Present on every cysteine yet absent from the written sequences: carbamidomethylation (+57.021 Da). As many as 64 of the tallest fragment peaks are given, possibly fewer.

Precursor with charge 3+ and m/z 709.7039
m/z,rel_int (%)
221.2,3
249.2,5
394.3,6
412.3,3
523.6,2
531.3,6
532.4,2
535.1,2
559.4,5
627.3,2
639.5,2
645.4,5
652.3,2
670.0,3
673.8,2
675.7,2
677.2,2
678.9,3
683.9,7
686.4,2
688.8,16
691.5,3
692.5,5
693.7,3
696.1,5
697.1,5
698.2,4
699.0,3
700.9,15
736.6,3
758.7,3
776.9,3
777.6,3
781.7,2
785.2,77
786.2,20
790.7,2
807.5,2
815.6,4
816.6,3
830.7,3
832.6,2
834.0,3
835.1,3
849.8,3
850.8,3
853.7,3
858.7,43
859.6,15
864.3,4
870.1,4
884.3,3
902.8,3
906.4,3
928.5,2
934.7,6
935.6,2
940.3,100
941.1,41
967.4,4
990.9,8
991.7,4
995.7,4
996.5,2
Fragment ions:
mz,ion
645.4,y_5
928.5,y_8 +IGL
700.9,y_12++
736.6,y_13++ +A
785.2,y_14++ +P
858.7,y_15++ +F
940.3,y_16++ +Y
990.9,y_17++ +T
249.2,b_2 +FT
412.3,b_3 +Y
559.4,b_4 +F
394.3,b_3-H2O
221.2,a_2
Proposed sequence: FTYFPADIMLIGLFDVHK
Conf.: almost certain
Mods: none
Elemental formula: C104H151N21O25S
Calculated monoisotopic mass: 2126.0911 Da
Share of listed intensity explained: 53%
Cleavages seen: 8 of 17
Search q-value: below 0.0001

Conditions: Sample organism: Magallana gigas. Sample details: material: gill mitochondria; extract: phosphoprotein-enriched mitochondrial proteins. Digestion of the proteins employed trypsin. Low-resolution MS/MS; allow 0.5 m/z on fragment masses.